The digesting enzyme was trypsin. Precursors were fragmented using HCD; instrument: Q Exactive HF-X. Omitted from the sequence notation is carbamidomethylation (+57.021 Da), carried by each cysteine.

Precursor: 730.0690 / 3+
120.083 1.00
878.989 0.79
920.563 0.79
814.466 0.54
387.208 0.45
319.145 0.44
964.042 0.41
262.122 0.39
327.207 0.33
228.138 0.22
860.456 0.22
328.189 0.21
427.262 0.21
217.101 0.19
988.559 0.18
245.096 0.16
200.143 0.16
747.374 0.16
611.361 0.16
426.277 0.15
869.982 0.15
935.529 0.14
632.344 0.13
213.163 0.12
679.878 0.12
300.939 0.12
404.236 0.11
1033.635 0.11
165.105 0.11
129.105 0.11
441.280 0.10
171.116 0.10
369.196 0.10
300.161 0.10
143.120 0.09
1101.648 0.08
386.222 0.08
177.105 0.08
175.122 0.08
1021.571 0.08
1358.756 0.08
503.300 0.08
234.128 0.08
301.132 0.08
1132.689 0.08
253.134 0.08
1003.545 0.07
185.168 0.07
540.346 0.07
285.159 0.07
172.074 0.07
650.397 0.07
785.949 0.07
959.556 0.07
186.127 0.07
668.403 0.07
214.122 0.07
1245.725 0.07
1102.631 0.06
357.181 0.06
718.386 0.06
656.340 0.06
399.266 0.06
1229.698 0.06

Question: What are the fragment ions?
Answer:
ion	m/z
immonium F	120.083
internal-GI-CO	143.120
internal-GI	171.116
internal-NG	172.074
y(1)	175.122
internal-LV-CO	185.168
internal-IN-CO	200.143
internal-LV	213.163
internal-IN	228.138
a(2)	234.128
b(2)-NH3	245.096
b(2)	262.122
internal-NGI	285.159
internal-GIE	300.161
b(3)-H2O	301.132
b(3)	319.145
internal-VEQ	357.181
y(4)	503.300
y(5)	632.344
y(11)++	679.878
y(6)	747.374
y(13)++	785.949
y(14)++	814.466
y(7)	860.456
y(15)-H2O++	869.982
y(15)++	878.989
y(16)++	935.529
y(17)++	964.042
y(8)	988.559
y(9)	1101.648
y(10)	1229.698
y(11)	1358.756

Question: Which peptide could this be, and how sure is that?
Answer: FNGIEGLVEQLKLDEINTR (0.99)

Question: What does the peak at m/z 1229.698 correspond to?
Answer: At m/z 1229.698: y(10), corresponding to the last 10 residues (QLKLDEINTR), charge 1+.

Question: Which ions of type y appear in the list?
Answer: y1, y4, y5, y6, y7, y8, y9, y10, y11, y13, y14, y15, y16 and y17.

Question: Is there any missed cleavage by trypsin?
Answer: The count is 1, after K12.